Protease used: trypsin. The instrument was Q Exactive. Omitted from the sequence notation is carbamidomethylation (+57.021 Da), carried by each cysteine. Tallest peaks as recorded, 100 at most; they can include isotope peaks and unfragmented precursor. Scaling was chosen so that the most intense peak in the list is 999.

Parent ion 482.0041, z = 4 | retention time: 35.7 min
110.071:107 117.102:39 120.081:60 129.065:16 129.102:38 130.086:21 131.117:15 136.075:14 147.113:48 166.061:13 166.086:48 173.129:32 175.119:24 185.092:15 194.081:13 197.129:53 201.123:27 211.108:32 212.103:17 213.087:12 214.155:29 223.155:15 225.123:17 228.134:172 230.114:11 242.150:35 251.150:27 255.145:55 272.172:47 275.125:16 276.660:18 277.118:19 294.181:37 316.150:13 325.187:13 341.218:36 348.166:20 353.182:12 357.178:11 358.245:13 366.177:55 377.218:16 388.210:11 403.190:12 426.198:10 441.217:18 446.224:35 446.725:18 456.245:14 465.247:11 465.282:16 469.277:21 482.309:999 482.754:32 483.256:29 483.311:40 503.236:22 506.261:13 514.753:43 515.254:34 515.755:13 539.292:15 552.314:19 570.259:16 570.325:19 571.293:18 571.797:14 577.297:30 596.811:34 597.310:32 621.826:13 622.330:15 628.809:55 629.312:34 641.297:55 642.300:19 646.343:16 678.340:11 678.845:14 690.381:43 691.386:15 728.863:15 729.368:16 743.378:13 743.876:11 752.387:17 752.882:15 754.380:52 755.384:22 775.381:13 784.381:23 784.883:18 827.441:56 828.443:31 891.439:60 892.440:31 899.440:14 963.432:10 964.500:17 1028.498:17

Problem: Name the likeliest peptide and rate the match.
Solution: VQIQTVDIHHLAEM[+15.9949]FK
Certainty: very strong, 99%

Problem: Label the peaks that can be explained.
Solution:
ion	m/z
imm(H)	110.071
imm(F)	120.081
y1-H2O+	129.102
y1-NH3+	130.086
y1+	147.113
int(TV-CO)	173.129
int(TV)	201.123
b2-NH3+	211.108
int(QT-H2O)	212.103
int(QI-CO)	214.155
int(IH-CO)	223.155
b2+	228.134
int(QT)	230.114
int(QI)	242.150
int(IH)	251.150
int(HH)	275.125
y4-NH3++	277.118
y2+	294.181
int(TVD)	316.150
b3+	341.218
int(DIH)	366.177
y3-CH4SO+	377.218
int(IHH)	388.210
y3+	441.217
y7++	446.224
y7++ 13C	446.725
int(VDIH)	465.247
b4+	469.277
y8-CH4SO++	482.754
y8-CH4SO++ 13C	483.256
int(DIHH)	503.236
y4-CH4SO+	506.261
y8++	514.753
y8++ 13C	515.254
y8++ 13C2	515.755
y9-CH4SO++	539.292
b5-H2O+	552.314
y4+	570.259
b5+	570.325
y9++	571.293
y9++ 13C	571.797
y5-CH4SO+	577.297
y10-CH4SO++	596.811
y10-CH4SO++ 13C	597.310
y10++	628.809
y10++ 13C	629.312
y5+	641.297
y5+ 13C	642.300
y11-CH4SO++	646.343
y11++	678.340
y11++ 13C	678.845
y6-CH4SO+	690.381
y6-CH4SO+ 13C	691.386
y12++	728.863
y12++ 13C	729.368
y6+	754.380
y6+ 13C	755.384
y13-NH3++	784.381
y13-NH3++ 13C	784.883
y7-CH4SO+	827.441
y7-CH4SO+ 13C	828.443
y7+	891.439
y7+ 13C	892.440
y8-CH4SO+	964.500
y8+	1028.498

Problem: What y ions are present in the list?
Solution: y1, y2, y3, y4, y5, y6, y7, y8, y9, y10, y11 and y12.

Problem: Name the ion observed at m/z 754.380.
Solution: m/z 754.380 is due to y6+, that is, the last 6 residues (LAEMFK), charge 1+.